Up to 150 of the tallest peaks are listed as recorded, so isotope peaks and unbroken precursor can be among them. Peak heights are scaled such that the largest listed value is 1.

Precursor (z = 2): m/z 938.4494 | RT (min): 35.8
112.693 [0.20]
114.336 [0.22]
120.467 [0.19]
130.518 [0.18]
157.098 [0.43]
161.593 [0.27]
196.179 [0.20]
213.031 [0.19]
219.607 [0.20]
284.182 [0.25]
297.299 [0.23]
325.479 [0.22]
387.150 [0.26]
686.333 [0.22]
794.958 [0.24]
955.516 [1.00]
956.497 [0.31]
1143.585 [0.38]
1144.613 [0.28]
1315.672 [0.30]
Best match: SPSDSSTASTPIAEQIER
ID confidence: 0.60
Measured neutral mass: 1874.884 Da
Fragment ions: a2+ = 157.098; b4+ = 387.150; y8+ = 955.516; y10+ = 1143.585; y12+ = 1315.672

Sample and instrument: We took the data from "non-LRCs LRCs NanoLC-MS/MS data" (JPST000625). Organism of origin: Mus musculus. Recorded for this sample: material: neural progenitor cells (CD133+CD24–), lateral ganglionic eminence; genotype: Tet-on H2B-GFP transgenic; treatment: doxycycline pulse at E9.5; time: embryonic day 17.5. The digesting enzyme was trypsin. Instrument | Q Exactive.